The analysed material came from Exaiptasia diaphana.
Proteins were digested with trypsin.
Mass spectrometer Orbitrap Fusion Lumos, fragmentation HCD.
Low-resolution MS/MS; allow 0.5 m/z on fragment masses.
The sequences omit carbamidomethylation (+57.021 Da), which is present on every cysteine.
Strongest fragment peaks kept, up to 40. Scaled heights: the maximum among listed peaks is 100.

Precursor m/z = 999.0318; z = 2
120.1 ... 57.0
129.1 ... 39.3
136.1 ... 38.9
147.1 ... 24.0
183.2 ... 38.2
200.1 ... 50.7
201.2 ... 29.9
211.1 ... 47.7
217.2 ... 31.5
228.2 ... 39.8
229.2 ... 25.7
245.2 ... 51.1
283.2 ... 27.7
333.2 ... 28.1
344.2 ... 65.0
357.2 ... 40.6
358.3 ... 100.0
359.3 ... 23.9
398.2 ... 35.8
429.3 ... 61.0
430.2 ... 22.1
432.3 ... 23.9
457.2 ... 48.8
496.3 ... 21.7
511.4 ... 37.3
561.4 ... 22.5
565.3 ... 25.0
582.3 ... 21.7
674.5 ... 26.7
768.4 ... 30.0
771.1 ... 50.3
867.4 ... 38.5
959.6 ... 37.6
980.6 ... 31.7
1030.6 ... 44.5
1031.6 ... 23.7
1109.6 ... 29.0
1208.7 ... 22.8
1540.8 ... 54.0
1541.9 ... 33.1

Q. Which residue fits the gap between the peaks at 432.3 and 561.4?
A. The two peaks differ by 129.1; this matches glutamate (E), residue mass 129.0.

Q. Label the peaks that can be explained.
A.
y1	147.1
y3	333.2
y4	432.3
y5	561.4
y6	674.5
y9	959.6
y10	1030.6
y15	1540.8
y15²⁺	771.1
b2	211.1
b3	358.3
b4	457.2
y1-H2O	129.1
a2	183.2
a4	429.3
imm(F)	120.1
b3+i	359.3
y10+i	1031.6
y15+i	1541.9

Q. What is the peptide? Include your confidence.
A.
* LPFVPGNEIAGEVIEVGEK - secure, 99%

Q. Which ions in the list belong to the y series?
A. y1, y3, y4, y5, y6, y9, y10 and y15.

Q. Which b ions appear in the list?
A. b2, b3 and b4.